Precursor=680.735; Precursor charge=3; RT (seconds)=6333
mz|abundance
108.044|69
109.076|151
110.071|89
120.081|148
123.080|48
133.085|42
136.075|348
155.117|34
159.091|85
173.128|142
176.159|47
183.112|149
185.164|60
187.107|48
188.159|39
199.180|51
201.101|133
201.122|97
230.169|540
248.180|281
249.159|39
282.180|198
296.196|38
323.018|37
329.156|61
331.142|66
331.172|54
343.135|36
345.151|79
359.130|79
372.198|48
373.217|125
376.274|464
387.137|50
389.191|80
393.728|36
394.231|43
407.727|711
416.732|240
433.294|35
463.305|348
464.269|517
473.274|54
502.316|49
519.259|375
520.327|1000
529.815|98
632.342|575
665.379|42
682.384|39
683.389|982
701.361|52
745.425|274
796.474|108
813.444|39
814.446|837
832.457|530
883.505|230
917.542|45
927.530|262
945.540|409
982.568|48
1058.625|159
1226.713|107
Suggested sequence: (tmt)-SSDIISLLVSIYGSK(tmt)
Confidence: 0.99
Other possibilities: none in contention
Modified residues: a TMT 6/10/11-plex tag on the N-terminus and a TMT 6/10/11-plex tag on K15
Formula: C87[13C]8H160N18[15N]2O28
Matched intensity: 66%
Source protein: Anaphase-promoting complex subunit 2 (Anapc2, Q8BZQ7)
Protein's organism: Mus musculus
Order not shown by the fragments: S1-D3
Explained peaks: {"Y immonium": 136.075, "internal IS-CO": 173.128, "internal IS-H2O": 183.112, "internal VS": 187.107, "internal IS": 201.122, "tag ion": 230.169, "y1": 376.274, "y2": 463.305, "y3-H2O": 502.316, "b3": 519.259, "y3": 520.327, "b4": 632.342, "y4-H2O": 665.379, "y4": 683.389, "b5": 745.425, "y5": 796.474, "b6-H2O": 814.446, "b6": 832.457, "y6": 883.505, "a7": 917.542, "b7-H2O": 927.530, "b7": 945.540, "y7": 982.568, "b8": 1058.625, "b10-H2O": 1226.713}

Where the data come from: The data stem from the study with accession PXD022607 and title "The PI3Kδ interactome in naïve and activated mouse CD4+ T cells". The analysed material came from Mus musculus. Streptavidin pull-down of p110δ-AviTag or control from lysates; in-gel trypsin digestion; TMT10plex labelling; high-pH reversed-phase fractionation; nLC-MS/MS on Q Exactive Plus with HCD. The sample: material: CD4+ T cell blasts; extract: streptavidin affinity purification; mixed: p110δ-AviTag vs control pull-down, unstimulated vs TCR-stimulated. The digest was prepared with trypsin. These are HCD spectra acquired on Q Exactive Plus.